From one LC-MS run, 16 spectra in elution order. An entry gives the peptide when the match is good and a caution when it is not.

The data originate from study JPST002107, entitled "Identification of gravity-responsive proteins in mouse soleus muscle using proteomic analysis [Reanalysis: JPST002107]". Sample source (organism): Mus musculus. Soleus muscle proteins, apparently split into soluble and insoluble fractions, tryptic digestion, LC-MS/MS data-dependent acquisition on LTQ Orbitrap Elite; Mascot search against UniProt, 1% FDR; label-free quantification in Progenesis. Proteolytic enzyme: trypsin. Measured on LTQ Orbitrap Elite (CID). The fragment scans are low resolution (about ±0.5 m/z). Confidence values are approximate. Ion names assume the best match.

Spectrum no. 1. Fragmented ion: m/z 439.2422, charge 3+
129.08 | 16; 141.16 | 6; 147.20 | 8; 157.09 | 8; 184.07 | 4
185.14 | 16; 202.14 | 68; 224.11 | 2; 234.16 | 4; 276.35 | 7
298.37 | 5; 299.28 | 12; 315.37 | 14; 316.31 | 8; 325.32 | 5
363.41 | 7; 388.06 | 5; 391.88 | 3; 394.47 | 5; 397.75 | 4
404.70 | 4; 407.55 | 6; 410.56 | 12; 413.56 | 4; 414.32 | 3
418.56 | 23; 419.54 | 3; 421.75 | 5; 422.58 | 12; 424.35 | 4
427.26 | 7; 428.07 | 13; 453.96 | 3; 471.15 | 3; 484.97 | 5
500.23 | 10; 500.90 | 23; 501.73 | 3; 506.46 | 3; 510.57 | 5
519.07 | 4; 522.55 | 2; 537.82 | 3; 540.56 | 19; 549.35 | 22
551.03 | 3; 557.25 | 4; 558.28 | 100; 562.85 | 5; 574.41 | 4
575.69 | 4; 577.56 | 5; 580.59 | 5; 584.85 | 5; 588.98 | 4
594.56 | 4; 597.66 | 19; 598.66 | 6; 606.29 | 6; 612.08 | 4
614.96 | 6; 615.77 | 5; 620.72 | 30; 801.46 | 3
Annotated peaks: 558.28 is y9^2; 202.14 is b2; 500.90 is y8^2; 597.66 is y5; 185.14 is b2-NH3; 129.08 is y1-H2O; 315.37 is y3; 410.56 is y10^3; 299.28 is y5^2 or b3-NH3; 500.23 is y4; 147.20 is y1; 363.41 is y6^2; 598.66 is y5+i; 614.96 is y10^2
Ranking:
  SNNFQKPK[Carbamidomethyl]PAK	0.60
  SNNFQK[Carbamidomethyl]PKPAK	0.15
The peaks do not settle the modification site.

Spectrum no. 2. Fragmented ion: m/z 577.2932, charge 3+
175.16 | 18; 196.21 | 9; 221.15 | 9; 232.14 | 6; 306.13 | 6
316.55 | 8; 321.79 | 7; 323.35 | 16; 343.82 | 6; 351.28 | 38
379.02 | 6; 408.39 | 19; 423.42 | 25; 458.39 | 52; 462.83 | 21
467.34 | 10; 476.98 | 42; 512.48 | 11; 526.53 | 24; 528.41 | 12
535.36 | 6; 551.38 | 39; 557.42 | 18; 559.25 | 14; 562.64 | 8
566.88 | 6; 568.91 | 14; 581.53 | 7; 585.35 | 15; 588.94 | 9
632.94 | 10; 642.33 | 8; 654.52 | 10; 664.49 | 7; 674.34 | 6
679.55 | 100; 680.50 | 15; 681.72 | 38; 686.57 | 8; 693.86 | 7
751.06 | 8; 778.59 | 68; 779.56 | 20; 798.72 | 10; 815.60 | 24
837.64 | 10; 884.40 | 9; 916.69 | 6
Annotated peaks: 679.55 is y5; 778.59 is y6 or b12^2; 458.39 is y7^2; 476.98 is b7^2; 551.38 is y4; 351.28 is b2; 423.42 is y3; 815.60 is b6; 526.53 is b8^2; 408.39 is b6^2; 175.16 is y1; 557.42 is a4; 323.35 is a2; 585.35 is b4; 680.50 is y5+i; 654.52 is b10^2; 632.94 is y10-H2O^2; 686.57 is b5; 581.53 is b9-H2O^2; 343.82 is b5^2; 306.13 is y7^3
Ranking:
  [Carbamidomethyl]-RHPHTEHVQQTFR	0.60
  RH[Carbamidomethyl]PHTEHVQQTFR	0.10
The peaks do not settle the modification site.

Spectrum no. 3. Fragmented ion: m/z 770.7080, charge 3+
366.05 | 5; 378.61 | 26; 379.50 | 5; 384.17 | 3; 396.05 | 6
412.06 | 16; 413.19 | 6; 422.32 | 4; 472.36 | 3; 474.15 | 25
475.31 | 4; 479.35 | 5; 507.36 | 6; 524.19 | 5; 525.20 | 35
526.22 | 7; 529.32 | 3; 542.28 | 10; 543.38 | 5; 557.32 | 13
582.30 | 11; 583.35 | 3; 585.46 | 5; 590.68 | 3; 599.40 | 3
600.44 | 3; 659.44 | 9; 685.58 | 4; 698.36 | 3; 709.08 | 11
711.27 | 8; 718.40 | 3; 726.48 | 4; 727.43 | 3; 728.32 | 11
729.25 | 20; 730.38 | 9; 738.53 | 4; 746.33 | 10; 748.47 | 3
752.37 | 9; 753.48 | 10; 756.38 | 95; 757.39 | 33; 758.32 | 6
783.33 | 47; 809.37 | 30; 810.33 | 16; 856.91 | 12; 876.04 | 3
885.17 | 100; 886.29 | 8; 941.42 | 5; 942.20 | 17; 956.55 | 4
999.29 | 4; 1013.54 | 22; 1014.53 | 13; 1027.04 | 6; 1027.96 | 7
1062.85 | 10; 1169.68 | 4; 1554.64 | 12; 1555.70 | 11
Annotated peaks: 885.17 is y18^2; 756.38 is y7; 783.33 is y16^2; 525.20 is b6-NH3; 757.39 is y7+i; 378.61 is y7^2; 474.15 is y4; 1013.54 is b11; 729.25 is b8-NH3; 412.06 is b5-NH3; 1014.53 is b11+i; 1554.64 is b17; 856.91 is y17^2; 582.30 is b7-NH3; 709.08 is y22^3; 1555.70 is b17+i; 728.32 is b8-H2O; 542.28 is b6; 1062.85 is y22^2; 746.33 is b8; 659.44 is y6; 730.38 is b8-NH3+i; 711.27 is b16-H2O^2; 526.22 is b6-NH3+i; 1027.04 is y21^2; 413.19 is b5-NH3+i; 524.19 is b6-H2O; 941.42 is y19^2; 726.48 is y15^2; 475.31 is y4+i; 1169.68 is y12; 599.40 is b7; 583.35 is b7-NH3+i; 876.04 is y18-H2O^2
Ranking:
  GEAGNIGFP[Oxidation]GPKGPSGDPGKP[Oxidation]GER	0.40

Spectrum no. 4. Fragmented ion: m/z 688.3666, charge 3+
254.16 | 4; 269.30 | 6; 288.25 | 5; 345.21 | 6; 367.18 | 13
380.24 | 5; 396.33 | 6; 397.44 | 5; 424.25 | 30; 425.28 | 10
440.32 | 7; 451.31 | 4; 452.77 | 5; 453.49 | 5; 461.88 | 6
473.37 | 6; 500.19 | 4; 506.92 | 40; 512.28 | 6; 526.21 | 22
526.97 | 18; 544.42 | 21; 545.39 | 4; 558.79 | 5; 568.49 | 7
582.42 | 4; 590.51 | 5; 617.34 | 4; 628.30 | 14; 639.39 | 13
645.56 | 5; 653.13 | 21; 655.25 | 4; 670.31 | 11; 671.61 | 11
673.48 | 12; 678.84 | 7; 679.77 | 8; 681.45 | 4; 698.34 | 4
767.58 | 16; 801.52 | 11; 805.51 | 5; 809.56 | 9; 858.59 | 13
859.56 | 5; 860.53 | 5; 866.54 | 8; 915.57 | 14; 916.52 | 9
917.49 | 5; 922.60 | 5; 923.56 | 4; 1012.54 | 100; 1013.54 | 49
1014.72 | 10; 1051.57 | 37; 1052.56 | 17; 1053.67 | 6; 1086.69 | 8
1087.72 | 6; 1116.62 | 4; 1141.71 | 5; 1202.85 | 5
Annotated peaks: 1012.54 is y11; 1013.54 is y11+i; 506.92 is y11^2; 1051.57 is b8; 424.25 is b3; 544.42 is y5; 1052.56 is b8+i; 915.57 is y10; 628.30 is y13^2; 858.59 is y9; 673.48 is y6; 801.52 is y8; 425.28 is b3+i; 809.56 is b6; 916.52 is y10+i; 396.33 is a3; 345.21 is y3; 473.37 is y4; 922.60 is b7; 859.56 is y9+i; 1141.71 is y12; 681.45 is b5; 545.39 is y5+i
Ranking:
  [Carbamidomethyl]-RPIPC[Carbamidomethyl]KLEPGGGAEAQAVR	0.55
  RPIPC[Carbamidomethyl]K[Carbamidomethyl]LEPGGGAEAQAVR	0.10
The peaks do not settle the modification site.

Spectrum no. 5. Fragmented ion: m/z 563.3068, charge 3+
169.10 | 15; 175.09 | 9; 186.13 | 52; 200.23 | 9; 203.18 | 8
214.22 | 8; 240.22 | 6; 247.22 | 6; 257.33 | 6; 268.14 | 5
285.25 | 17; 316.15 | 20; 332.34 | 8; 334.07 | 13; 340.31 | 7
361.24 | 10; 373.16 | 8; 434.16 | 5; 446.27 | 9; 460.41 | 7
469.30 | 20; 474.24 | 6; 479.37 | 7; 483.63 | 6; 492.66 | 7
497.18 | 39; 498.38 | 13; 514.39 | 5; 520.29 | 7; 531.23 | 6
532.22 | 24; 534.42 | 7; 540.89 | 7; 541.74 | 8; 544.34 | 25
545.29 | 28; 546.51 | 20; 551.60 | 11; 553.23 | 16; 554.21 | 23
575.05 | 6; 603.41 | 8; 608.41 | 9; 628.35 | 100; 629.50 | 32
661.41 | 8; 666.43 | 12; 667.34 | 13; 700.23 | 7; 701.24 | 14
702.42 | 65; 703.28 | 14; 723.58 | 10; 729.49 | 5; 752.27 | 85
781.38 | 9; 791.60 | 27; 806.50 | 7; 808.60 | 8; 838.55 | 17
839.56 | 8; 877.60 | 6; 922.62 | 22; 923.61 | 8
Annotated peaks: 752.27 is y13^2; 702.42 is y12^2; 186.13 is b2; 554.21 is y9^2; 469.30 is y7^2; 285.25 is b3; 838.55 is y6; 169.10 is b2-NH3; 667.34 is y11^2; 723.58 is y5; 608.41 is y4; 839.56 is y6+i; 332.34 is y2; 540.89 is b11^2; 483.63 is b10^2; 257.33 is a3; 268.14 is b3-NH3
Ranking:
  ANVAKPGLVDDFEK[Carbamidomethyl]K	0.55
  ANVAKPGLVDDFE[Carbamidomethyl]KK	0.05
The peaks do not settle the modification site.

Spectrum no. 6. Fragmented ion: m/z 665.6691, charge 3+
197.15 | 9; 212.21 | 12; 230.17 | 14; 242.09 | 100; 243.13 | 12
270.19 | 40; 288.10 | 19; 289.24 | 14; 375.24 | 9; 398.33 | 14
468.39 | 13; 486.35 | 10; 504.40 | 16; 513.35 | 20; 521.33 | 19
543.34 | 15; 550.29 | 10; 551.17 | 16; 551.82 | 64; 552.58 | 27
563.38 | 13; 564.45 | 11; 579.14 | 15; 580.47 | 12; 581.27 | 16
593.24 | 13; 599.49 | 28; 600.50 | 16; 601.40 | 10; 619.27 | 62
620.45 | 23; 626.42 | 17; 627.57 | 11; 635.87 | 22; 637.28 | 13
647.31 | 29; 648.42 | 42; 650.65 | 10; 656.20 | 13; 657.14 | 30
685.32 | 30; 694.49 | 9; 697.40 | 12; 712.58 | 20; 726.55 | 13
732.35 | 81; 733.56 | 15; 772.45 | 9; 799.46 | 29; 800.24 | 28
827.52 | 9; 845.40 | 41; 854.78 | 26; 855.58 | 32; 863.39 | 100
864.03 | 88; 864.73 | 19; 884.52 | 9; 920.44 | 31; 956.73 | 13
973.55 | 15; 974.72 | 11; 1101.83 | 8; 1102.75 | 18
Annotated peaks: 863.39 is y16^2; 242.09 is a2; 270.19 is b2; 920.44 is y17^2; 657.14 is y6; 685.32 is y13^2; 799.46 is y15^2; 635.87 is y12^2; 513.35 is b4; 521.33 is y10^2; 626.42 is b5; 579.14 is y11^2; 398.33 is b3; 772.45 is y7
Ranking:
  [Carbamidomethyl]-VLQDLVNDGPDDRPAGTR	0.85
Mods: carbamidomethylation on the N-terminus

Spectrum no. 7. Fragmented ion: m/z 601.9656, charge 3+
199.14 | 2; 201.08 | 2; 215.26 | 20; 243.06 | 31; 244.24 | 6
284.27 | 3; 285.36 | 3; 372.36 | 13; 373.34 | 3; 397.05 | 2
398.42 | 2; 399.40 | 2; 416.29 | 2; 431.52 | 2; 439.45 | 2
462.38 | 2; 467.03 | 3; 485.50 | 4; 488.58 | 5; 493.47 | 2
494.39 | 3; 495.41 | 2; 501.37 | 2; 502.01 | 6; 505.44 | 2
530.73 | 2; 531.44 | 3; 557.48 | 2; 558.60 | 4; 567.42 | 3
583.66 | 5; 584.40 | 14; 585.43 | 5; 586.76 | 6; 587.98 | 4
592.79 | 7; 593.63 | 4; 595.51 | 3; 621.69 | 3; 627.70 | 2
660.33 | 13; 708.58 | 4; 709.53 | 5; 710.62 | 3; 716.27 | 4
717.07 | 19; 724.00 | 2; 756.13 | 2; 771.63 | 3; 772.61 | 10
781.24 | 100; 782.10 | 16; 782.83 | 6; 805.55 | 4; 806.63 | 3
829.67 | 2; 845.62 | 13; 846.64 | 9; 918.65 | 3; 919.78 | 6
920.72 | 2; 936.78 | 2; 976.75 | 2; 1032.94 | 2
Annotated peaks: 781.24 is y15^2 or b15^2; 215.26 is b4^2; 717.07 is y14^2; 845.62 is y16^2; 660.33 is y6; 372.36 is b3; 284.27 is y3-NH3; 373.34 is b3+i; 398.42 is y4
Ranking:
  [Carbamidomethyl]-GEKGFPGFPGLDM[Oxidation]PGPK	0.15
  [Carbamidomethyl]-GEKGFPGFPGLDMP[Oxidation]GPK	0.15
The peaks do not settle the modification site.

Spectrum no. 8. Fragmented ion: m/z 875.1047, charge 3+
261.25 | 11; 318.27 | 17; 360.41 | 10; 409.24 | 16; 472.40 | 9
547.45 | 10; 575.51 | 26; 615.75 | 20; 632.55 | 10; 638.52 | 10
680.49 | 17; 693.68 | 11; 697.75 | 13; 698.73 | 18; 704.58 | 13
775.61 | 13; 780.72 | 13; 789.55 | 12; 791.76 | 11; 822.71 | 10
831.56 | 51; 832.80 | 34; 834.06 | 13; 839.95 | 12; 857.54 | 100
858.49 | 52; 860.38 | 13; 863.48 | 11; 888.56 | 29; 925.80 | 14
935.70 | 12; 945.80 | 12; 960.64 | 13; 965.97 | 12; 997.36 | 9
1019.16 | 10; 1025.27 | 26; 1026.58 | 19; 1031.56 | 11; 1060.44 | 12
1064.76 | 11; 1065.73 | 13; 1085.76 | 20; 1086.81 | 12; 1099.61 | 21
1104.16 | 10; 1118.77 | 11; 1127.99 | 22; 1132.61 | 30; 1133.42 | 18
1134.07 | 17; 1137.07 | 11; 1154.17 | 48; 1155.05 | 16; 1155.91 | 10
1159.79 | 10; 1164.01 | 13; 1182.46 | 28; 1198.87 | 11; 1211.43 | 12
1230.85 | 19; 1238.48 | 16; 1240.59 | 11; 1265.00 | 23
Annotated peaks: 1154.17 is y20-H2O^2; 1132.61 is b19^2; 888.56 is y8; 1182.46 is b20^2; 575.51 is y5; 1025.27 is b17^2; 1230.85 is y11; 680.49 is y12^2; 775.61 is y7 or b12^2; 704.58 is y6; 697.75 is b11^2; 960.64 is b16^2; 780.72 is y14^2; 935.70 is b7; 789.55 is b6-NH3; 693.68 is b5; 1064.76 is b8; 261.25 is y2; 1118.77 is b9-NH3; 360.41 is y3; 547.45 is b4-NH3
Ranking:
  [Carbamidomethyl]-KIQHELEEAEERADIAESQVNK	0.45
  KIQH[Carbamidomethyl]ELEEAEERADIAESQVNK	0.10
  K[Carbamidomethyl]IQHELEEAEERADIAESQVNK	0.10
The peaks do not settle the modification site.

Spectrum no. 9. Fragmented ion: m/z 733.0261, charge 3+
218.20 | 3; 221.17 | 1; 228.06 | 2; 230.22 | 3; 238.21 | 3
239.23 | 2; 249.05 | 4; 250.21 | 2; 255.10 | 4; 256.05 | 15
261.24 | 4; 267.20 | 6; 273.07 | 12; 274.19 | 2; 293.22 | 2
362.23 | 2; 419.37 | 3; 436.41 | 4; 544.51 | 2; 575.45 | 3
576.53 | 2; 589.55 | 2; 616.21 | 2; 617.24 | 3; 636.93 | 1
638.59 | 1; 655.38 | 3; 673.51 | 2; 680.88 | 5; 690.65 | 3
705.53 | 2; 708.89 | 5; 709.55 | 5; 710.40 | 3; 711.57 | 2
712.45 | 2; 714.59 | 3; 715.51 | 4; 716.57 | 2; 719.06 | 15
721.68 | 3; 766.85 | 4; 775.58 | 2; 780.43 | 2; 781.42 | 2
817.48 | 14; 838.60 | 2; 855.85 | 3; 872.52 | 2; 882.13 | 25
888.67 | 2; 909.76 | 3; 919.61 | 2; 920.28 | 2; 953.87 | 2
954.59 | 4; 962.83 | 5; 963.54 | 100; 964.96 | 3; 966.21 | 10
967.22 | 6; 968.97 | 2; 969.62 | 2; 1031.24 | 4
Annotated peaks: 966.21 is y17^2; 267.20 is b2; 709.55 is b6; 261.24 is y2; 909.76 is y16^2; 575.45 is y5; 655.38 is b11^2; 710.40 is b6+i; 919.61 is b16^2; 888.67 is y8; 362.23 is b3-H2O; 780.43 is y14^2
Ranking:
  HELEEAEERADIAESQVNK	0.90
Mods: none; Cleavage: one end was not made by the enzyme

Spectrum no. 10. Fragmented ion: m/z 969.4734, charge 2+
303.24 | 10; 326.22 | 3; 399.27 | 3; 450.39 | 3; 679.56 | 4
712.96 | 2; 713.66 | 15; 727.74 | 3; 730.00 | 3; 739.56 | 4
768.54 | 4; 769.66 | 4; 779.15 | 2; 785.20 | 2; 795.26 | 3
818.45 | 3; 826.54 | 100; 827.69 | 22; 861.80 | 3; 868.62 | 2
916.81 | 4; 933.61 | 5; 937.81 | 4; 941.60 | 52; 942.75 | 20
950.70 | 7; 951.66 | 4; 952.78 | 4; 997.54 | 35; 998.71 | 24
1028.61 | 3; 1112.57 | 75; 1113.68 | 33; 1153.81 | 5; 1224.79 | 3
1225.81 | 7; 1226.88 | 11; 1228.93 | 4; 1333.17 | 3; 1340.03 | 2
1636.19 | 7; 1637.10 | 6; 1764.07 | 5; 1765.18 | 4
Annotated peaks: 826.54 is y7; 1112.57 is b9; 941.60 is y8; 997.54 is b8; 1113.68 is y9; 998.71 is b8+i; 827.69 is y7+i; 942.75 is y8+i; 713.66 is y6; 303.24 is y2; 1225.81 is b10; 1764.07 is b15; 1765.18 is b15+i; 818.45 is b14^2
Ranking:
  AYTGREFD[Carbamidomethyl]DLPLAEQR	0.20
  [Carbamidomethyl]-AYTGREFDDLPLAEQR	0.10
The peaks do not settle the modification site.

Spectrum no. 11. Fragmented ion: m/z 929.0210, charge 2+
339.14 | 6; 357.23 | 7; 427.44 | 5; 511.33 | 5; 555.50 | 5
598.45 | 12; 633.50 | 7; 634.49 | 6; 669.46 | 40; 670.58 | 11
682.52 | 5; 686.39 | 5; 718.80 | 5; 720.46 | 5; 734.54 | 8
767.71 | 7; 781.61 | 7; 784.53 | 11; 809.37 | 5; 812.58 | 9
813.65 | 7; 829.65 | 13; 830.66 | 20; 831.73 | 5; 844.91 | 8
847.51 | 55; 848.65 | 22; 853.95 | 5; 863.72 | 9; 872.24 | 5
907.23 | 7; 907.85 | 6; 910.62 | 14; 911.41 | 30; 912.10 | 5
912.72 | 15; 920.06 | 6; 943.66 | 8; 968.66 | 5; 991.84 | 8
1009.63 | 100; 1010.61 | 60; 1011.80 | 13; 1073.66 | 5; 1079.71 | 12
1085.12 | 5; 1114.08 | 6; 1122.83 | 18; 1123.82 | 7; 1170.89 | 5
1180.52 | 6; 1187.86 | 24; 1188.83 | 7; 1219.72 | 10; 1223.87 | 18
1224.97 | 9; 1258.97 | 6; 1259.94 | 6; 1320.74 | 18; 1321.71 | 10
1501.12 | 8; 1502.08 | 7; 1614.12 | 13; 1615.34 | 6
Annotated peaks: 1009.63 is y9; 1010.61 is y9+i; 847.51 is b7; 669.46 is y6; 1187.86 is b10; 848.65 is b7+i; 830.66 is b7-NH3; 1122.83 is y10; 1223.87 is y11; 912.72 is y8; 829.65 is b7-H2O; 1614.12 is y14; 598.45 is y5; 670.58 is y6+i; 784.53 is y7; 1224.97 is y11+i; 1501.12 is y13; 734.54 is b6; 1123.82 is y10+i; 1502.08 is y13+i; 633.50 is b5; 1188.83 is b10+i; 1258.97 is b11; 339.14 is b3-NH3; 831.73 is b7-NH3+i; 1170.89 is b10-NH3
Ranking:
  NKLNYTLPQDAPQLLK selected as M+1	0.99
Mods: none

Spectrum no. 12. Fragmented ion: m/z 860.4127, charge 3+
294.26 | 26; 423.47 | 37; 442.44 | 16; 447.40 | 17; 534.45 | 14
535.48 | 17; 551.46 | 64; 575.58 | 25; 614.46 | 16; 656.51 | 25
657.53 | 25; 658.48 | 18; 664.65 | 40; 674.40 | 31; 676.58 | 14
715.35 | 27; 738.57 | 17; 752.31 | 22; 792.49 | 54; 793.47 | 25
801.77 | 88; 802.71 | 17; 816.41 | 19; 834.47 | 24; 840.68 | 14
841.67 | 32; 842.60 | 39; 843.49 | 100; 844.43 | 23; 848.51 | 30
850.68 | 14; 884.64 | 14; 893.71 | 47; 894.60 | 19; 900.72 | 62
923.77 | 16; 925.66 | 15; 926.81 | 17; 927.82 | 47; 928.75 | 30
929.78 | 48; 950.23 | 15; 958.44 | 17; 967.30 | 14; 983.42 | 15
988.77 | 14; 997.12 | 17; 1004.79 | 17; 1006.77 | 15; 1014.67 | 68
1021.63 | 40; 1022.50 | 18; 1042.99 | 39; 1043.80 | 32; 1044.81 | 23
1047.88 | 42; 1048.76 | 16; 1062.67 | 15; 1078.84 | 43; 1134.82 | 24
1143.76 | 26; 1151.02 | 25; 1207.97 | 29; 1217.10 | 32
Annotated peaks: 551.46 is y4; 792.49 is y6; 893.71 is y7; 1021.63 is y8; 664.65 is y5; 423.47 is y3; 1217.10 is b21^2; 715.35 is b13^2; 294.26 is y2; 1143.76 is b20^2; 793.47 is y6+i; 1134.82 is b20-H2O^2; 1022.50 is y8+i; 958.44 is b17^2; 447.40 is y7^2; 1062.67 is y18^2; 534.45 is y4-NH3; 884.64 is b9-NH3
Ranking:
  RIEGGSSN[Deamidated]VFSM[Oxidation]FEQTQIQEFK	0.25
  RIEGGSSNVFSM[Oxidation]FEQ[Deamidated]TQIQEFK	0.20
  RIEGGSSNVFSM[Oxidation]FEQTQ[Deamidated]IQEFK	0.10
  RIEGGSSNVFSM[Oxidation]FEQTQIQEFK selected as M+1	0.10

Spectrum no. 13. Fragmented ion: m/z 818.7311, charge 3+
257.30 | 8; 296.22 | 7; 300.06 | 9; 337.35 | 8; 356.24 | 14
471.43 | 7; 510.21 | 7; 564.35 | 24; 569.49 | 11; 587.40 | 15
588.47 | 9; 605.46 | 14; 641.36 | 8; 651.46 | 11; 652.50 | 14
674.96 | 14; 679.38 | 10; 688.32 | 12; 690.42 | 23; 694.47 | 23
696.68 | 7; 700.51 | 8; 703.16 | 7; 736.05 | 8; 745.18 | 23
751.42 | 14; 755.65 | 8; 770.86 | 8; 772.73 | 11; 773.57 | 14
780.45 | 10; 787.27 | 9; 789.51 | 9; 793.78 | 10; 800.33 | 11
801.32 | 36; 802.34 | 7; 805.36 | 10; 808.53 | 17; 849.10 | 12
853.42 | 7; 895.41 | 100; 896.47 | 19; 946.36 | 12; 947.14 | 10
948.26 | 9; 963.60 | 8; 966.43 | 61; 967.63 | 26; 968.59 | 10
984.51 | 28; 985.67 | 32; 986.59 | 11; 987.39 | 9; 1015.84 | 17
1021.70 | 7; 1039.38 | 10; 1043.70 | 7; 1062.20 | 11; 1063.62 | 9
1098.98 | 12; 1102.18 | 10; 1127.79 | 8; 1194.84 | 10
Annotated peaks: 895.41 is y8; 966.43 is y9; 694.47 is y6; 745.18 is b12^2; 896.47 is y8+i; 808.53 is y7; 587.40 is b5; 1098.98 is y19^2; 688.32 is b11^2; 569.49 is b5-H2O; 1102.18 is b19-H2O^2; 1194.84 is y11; 780.45 is b13^2; 1127.79 is b9-H2O; 736.05 is b12-H2O^2; 703.16 is y13-H2O^2
Ranking:
  EKSELK[Carbamidomethyl]MEIDDLASNMETVSK	0.40
  EKSELKME[Carbamidomethyl]IDDLASNMETVSK	0.10
  EKSELKM[Carbamidomethyl]EIDDLASNMETVSK	0.10
  EKSELKMEID[Carbamidomethyl]DLASNMETVSK	0.05
The peaks do not settle the modification site.

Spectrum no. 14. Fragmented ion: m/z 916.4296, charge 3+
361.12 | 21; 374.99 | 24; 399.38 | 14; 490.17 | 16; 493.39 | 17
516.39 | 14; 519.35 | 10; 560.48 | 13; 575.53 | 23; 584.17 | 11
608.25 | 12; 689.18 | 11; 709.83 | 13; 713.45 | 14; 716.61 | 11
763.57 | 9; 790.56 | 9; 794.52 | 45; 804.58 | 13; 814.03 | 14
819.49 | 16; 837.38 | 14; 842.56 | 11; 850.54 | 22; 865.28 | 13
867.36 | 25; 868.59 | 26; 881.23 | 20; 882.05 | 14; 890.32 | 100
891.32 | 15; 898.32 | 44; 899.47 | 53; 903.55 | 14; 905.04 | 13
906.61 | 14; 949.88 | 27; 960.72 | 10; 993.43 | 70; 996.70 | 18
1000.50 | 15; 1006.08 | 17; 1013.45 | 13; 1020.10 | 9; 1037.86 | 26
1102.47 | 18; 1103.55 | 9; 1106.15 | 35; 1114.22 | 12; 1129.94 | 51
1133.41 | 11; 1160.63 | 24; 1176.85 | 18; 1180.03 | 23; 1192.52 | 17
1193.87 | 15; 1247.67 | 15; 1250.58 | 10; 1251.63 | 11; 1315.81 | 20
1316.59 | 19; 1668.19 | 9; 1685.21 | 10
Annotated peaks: 993.43 is y18^2; 1129.94 is y20^2; 794.52 is y15^2; 949.88 is y17^2; 1160.63 is b9; 850.54 is b7; 361.12 is b3; 996.70 is y9-NH3; 490.17 is b4; 1013.45 is b8; 716.61 is y13^2; 763.57 is b6
Ranking:
  [Carbamyl]-STEEC[Carbamidomethyl]LSYFGVSETTGLTPDQVKR	0.40

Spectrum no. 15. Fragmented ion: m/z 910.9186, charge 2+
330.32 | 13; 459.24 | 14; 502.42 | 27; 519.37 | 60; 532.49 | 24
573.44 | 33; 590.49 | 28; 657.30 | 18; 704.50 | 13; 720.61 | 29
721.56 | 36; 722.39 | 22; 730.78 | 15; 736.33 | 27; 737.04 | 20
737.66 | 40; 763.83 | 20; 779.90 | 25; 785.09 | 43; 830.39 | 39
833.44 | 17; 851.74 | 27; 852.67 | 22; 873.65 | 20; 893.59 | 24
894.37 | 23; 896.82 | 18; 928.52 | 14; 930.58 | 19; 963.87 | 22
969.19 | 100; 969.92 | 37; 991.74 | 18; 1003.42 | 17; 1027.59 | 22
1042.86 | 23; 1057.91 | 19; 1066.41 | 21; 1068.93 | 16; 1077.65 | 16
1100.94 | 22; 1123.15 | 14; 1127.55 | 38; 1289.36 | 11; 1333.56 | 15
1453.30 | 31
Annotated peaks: 969.92 is y9; 720.61 is b6; 502.42 is y5-H2O; 851.74 is b7; 1100.94 is y10; 833.44 is b7-H2O
Ranking:
  DQTFEVMLAQHNGSDK selected as M+1	0.35

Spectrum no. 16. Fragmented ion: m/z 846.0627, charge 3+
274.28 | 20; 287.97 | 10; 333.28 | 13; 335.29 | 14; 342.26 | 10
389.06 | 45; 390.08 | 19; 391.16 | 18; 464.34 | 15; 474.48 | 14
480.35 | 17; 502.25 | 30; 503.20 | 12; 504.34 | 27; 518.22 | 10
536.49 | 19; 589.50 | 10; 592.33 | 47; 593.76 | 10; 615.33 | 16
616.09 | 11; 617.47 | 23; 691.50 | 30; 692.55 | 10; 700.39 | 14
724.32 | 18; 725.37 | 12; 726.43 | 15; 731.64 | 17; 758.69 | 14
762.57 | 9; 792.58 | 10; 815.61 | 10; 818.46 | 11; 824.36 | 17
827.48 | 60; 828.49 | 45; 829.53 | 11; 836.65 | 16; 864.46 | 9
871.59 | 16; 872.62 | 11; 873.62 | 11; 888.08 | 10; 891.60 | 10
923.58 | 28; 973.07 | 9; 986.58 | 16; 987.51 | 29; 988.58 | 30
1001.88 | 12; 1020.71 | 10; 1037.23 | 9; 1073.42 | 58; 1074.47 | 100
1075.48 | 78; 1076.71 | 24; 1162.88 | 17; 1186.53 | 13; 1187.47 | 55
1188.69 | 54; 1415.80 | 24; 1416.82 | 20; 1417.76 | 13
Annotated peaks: no assignments
Ranking: unassigned